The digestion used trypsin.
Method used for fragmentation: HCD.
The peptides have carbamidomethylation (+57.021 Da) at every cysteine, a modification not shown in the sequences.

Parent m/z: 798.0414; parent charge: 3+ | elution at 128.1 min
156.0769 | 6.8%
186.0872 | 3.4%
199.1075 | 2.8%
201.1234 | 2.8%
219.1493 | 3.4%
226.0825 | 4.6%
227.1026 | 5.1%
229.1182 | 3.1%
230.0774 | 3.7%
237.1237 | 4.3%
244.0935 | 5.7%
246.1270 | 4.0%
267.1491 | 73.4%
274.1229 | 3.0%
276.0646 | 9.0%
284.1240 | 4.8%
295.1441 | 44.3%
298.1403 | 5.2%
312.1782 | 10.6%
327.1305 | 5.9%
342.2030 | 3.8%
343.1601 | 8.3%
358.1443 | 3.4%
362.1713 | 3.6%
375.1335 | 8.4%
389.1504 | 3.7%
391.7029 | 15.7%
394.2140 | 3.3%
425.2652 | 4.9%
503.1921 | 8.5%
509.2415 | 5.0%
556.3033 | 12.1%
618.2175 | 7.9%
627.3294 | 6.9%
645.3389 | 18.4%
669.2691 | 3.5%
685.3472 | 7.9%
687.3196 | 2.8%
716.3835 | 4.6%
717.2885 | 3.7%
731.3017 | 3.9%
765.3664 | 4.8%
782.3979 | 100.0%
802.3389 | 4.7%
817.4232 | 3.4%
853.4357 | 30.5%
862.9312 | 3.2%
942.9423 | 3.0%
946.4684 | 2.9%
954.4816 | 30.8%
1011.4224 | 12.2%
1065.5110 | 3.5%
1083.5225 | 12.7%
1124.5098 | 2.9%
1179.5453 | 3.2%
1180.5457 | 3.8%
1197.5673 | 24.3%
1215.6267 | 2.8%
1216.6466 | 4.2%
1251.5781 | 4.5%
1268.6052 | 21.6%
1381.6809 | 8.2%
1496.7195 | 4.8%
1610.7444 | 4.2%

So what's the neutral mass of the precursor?
Mass (neutral) 2391.102 Da, computed as (m/z − 1.00728) × 3.

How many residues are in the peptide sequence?
20 residues long.

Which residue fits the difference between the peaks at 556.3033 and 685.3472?
It works out to 129.0439, which fits glutamate (E) (residue mass 129.0426).

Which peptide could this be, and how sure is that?
FFVDCLNDLANETAPEMIRH
Estimated confidence: 99%
Runners-up: none

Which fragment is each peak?
782.3979 -> y6; 267.1491 -> a2; 295.1441 -> b2; 954.4816 -> y8; 853.4357 -> y7; 1197.5673 -> y10; 1268.6052 -> y11; 391.7029 -> y6²⁺; 1083.5225 -> y9; 1011.4224 -> b8; 556.3033 -> y4; 312.1782 -> y2; 276.0646 -> int(DC); 503.1921 -> int(DCLN); 375.1335 -> int(VDC); 343.1601 -> int(LND); 1381.6809 -> y12; 685.3472 -> y5; 627.3294 -> int(PEMIR); 156.0769 -> y1; 244.0935 -> int(NE); 298.1403 -> int(APE); 227.1026 -> int(PE); 509.2415 -> b4; 425.2652 -> y3; 765.3664 -> y6-NH3; 1496.7195 -> y13; 226.0825 -> int(NE-H2O); 1251.5781 -> y11-NH3; 246.1270 -> int(CL-CO); 1180.5457 -> y10-NH3; 230.0774 -> int(ND); 389.1504 -> int(DCL); 362.1713 -> int(FVD); 1065.5110 -> y9-H2O; 669.2691 -> b5; 186.0872 -> int(AN); 358.1443 -> int(PEM); 394.2140 -> b3; 229.1182 -> int(DL); 274.1229 -> int(CL); 1124.5098 -> b9; 201.1234 -> int(DL-CO); 199.1075 -> int(PE-CO)

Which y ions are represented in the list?
y1, y2, y3, y4, y5, y6, y7, y8, y9, y10, y11, y12 and y13.

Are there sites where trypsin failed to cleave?
Yes, 1; the enzyme did not cut after R19.

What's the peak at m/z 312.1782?
For m/z 312.1782, the assignment is y2: the last 2 residues (RH), charge 1+.